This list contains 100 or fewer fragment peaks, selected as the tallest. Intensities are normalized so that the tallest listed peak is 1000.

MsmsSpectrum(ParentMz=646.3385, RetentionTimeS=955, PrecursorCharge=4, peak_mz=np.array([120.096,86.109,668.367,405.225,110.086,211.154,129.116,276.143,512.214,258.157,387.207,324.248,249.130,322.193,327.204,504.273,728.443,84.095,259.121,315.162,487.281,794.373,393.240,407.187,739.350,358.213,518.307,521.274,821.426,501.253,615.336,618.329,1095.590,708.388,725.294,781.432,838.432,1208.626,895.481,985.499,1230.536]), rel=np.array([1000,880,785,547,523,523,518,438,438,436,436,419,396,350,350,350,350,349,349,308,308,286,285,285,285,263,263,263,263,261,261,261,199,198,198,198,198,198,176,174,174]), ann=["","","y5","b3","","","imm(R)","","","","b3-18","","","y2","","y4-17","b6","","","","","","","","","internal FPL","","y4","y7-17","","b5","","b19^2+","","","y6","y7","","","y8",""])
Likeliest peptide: KEFPLILSSEHANMFGIFQAFR (confidence 90%)
PTMs: none; Elemental formula: C121H180N30O31S; Calculated mass: 2581.3152 Da; Error: +3.8 ppm; Bond coverage: 10 of 21; Precursor neutral mass: 2581.325 Da; Order not fixed by the main ion series: K1-F3, P4-L5, L7-M14, F21-R22

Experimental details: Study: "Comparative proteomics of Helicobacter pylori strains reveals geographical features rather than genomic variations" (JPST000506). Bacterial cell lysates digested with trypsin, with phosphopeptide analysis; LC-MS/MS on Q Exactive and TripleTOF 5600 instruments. Sample details: organism: Helicobacter pylori. The proteins underwent trypsin digestion.